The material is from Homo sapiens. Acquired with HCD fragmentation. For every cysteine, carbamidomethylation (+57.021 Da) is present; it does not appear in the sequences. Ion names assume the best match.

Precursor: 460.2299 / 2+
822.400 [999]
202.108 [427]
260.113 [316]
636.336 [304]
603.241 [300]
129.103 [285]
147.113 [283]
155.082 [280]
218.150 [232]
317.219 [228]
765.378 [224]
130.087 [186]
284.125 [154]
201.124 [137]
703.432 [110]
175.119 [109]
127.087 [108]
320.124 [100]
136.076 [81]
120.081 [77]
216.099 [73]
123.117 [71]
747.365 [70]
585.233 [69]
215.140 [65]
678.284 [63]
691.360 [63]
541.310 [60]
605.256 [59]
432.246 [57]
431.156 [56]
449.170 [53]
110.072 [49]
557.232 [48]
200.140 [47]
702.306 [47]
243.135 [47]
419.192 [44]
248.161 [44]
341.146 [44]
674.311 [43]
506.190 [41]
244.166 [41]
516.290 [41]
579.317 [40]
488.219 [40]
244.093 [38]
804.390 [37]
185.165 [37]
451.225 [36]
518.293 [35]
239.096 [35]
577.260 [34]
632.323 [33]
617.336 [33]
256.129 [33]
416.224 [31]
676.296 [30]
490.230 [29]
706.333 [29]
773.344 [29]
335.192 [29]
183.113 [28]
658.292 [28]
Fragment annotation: 147.113 is y1 +K, 218.150 is y2 +A, 317.219 is y3 +V, 432.246 is y4 +D, 579.317 is y5 +F, 636.336 is y6 +G, 765.378 is y7 +E, 822.400 is y8 +G, 155.082 is b2 +PG, 284.125 is b3 +E, 341.146 is b4 +G, 488.219 is b5 +F, 603.241 is b6 +D, 702.306 is b7 +V, 773.344 is b8 +A, 129.103 is y1-H2O, 130.087 is y1-NH3, 200.140 is y2-H2O, 201.124 is y2-NH3, 747.365 is y7-H2O, 804.390 is y8-H2O, 585.233 is b6-H2O, 127.087 is a2, 256.129 is a3, 674.311 is a7, 451.225 is prec-H2O++, 244.093 is int GEG, 320.124 is int GFD, 419.192 is int GFDV, 449.170 is int EGFD, 120.081 is Imm-F
Leading candidate: PGEGFDVAK (firm)
PTMs: none
Elemental formula: C41H62N10O14
Theoretical neutral mass: 918.4447 Da
Mass error: +0.6 ppm
Neutral mass: 918.445 Da
Residues the ladder does not order: none